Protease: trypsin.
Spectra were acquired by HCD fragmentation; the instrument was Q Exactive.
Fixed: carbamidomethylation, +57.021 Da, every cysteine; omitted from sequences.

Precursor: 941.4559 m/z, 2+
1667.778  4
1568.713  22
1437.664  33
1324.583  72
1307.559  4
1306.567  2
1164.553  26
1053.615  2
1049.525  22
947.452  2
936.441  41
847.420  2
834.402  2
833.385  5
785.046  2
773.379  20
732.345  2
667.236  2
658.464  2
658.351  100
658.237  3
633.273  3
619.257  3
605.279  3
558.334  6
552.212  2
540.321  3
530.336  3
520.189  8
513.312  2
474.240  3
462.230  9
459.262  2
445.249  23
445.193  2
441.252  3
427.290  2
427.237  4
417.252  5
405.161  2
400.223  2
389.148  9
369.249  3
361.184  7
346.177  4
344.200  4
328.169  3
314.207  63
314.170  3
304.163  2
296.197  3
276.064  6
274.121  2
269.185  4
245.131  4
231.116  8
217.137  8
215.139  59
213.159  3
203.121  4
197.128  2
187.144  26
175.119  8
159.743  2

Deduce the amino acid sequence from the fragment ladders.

Precursor: m/z 941.4559; charge: 2+; neutral mass: 1880.897 Da.

y series | from C-terminus | start H2O + H+ (19.018):
y1 175.119: +156.101 = R
y2 304.163: +129.044 = E
y3 361.184: +57.021 = G
y4 462.230: +101.046 = T
y6 658.351: +196.121 = tentatively P + V, order unknown
y7 773.379: +115.028 = D
y8 936.441: +163.062 = Y
y9 1049.525: +113.084 = L/I
y10 1164.553: +115.028 = D
y11 1324.583: +160.030 = C(+57.02)
y12 1437.664: +113.081 = L/I
y13 1568.713: +131.049 = M
y14 1667.778: +99.065 = V
Subtract the last y ion from the whole peptide (MH+): 214.13 = tentatively L/I + T, order unknown

b ladder as read from the N-terminus, with a proton (1.007) as the base:
b2 215.139: +214.132 = tentatively L/I + T, order unknown
b3 314.207: +99.068 = V
b4 445.249: +131.042 = M
b5 558.334: +113.085 = L/I
b7 833.385: +275.051 = tentatively C(+57.02) + D, order unknown

From these steps alone: {214.132}VMLCDLYD{196.121}TGER. Mass does not tell L from I, so L stands for either.

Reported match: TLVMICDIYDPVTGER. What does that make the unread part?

- TL: calculated 214.132, observed 214.132
- PV: calculated 196.121, observed 196.121
Whole peptide: calculated 1880.901 Da, measured 1880.897.

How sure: 99%
Ion assignments: y1 (175.119), a2 (187.144), b2-H2O (197.128), int. VM-CO (203.121), int. LV (213.159), b2 (215.139), int. MI-CO (217.137), int. VM (231.116), int. MI (245.131), int. IC (274.121), int. CD (276.064), b3-H2O (296.197), y2 (304.163), b3 (314.207), int. LVM (344.200), y3 (361.184), int. ICD (389.148), int. MIC (405.161), a4 (417.252), b4-H2O (427.237), b4 (445.249), y4 (462.230), int. MICD (520.189), a5 (530.336), b5-H2O (540.321), int. CDIY (552.212), b5 (558.334), y6 (658.351), y7 (773.379), b7 (833.385), y8 (936.441), y9 (1049.525), y10 (1164.553), y11-H2O (1306.567), y11-NH3 (1307.559), y11 (1324.583), y12 (1437.664), y13 (1568.713), y14 (1667.778)